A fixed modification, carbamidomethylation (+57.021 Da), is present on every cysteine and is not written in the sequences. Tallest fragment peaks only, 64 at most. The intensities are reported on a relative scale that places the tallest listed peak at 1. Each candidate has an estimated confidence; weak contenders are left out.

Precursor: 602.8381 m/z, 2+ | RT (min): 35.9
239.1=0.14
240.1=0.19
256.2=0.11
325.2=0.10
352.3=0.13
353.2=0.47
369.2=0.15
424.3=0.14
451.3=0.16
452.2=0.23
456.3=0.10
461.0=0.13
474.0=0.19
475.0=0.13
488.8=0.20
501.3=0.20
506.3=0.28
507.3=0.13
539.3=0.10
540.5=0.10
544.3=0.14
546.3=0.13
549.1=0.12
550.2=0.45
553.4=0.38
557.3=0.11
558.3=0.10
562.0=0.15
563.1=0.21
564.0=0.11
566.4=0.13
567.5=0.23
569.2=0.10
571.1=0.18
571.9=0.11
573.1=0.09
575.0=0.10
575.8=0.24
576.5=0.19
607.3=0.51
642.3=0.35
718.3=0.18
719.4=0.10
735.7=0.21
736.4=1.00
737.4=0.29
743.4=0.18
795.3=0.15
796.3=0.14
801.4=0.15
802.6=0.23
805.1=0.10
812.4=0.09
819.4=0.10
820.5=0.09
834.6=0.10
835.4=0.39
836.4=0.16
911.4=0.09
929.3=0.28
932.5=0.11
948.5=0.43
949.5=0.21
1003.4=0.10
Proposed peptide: QQLVETHLAR[Label:13C(6)15N(4)]
Estimated confidence: 0.99
Alternative assignments: none found
PTMs: a heavy SILAC label on R10
Molecular formula: C45[13C]6H87N13[15N]4O16
Calculated monoisotopic mass: 1203.6599 Da
Mass error: +1.4 ppm
Matched intensity: 40%
From protein: Amyloid beta precursor like protein 2 (APLP2, Q06481)
Order not shown by the fragments: A9-R10
Labelled peaks: 256.2 y2 | 369.2 y3 | 506.3 y4 | 607.3 y5 | 736.4 y6 | 835.4 y7 | 948.5 y8 | 718.3 y6-18 | 240.1 b2-17 | 353.2 b3-17 | 451.3 b4-18 | 452.2 b4-17 | 819.4 b7-17 | 932.5 b8-17 | 1003.4 b9-17 | 239.1 b2-18 or y2-17 | 507.3 y4 13C | 737.4 y6 13C

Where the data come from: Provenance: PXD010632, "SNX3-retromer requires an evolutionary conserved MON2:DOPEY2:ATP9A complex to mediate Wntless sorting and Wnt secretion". The sample originates from Homo sapiens. Sample conditions: strain: RPE-1; material: cell lysate; extract: GFP nanotrap immunoprecipitation; silac channels: GFP (light), GFP-SNX3 (medium), GFP-SNX12 (heavy). The peptides result from digestion with trypsin. The instrument in this experiment was LTQ Orbitrap Velos; ions were fragmented by CID. Low-resolution MS/MS; allow 0.5 m/z on fragment masses.